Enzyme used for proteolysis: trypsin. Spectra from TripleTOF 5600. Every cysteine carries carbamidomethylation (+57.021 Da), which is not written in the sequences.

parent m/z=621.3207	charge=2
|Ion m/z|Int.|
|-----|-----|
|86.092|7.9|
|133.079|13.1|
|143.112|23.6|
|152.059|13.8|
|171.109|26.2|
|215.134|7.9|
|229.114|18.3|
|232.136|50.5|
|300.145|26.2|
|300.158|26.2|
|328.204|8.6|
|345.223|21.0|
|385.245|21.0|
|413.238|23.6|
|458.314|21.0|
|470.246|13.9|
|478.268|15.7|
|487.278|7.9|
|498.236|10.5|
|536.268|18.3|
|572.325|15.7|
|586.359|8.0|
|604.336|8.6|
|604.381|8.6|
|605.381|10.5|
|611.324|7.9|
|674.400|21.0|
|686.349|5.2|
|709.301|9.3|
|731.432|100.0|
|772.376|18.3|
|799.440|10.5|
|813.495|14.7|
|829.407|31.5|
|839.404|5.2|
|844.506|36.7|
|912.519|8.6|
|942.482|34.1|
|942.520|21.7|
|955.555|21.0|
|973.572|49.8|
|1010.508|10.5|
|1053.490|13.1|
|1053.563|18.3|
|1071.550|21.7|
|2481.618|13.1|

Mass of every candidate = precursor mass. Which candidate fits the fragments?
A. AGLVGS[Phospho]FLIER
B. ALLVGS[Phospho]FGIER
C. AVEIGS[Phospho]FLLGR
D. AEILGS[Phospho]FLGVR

Answer: C (AVEIGS[Phospho]FLLGR). Matched b and y fragment ions: 0 for A, 0 for B, 11 for C and 0 for D.

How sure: very strong, 99%
Marked peaks:
mz,ion
232.136,y(2)
300.158,b(3)
328.204,y(3)-NH3
345.223,y(3)
385.245,a(4)
413.238,b(4)
458.314,y(4)
487.278,y(9)-H3PO4^2+
536.268,y(9)^2+
572.325,p-H3PO4^2+
605.381,y(5)
674.400,y(6)-H3PO4
686.349,b(7)-H3PO4
731.432,y(7)-H3PO4
772.376,y(6)
799.440,b(8)-H3PO4
829.407,y(7)
844.506,y(8)-H3PO4
912.519,b(9)-H3PO4
942.482,y(8)
1010.508,b(9)
1071.550,y(9)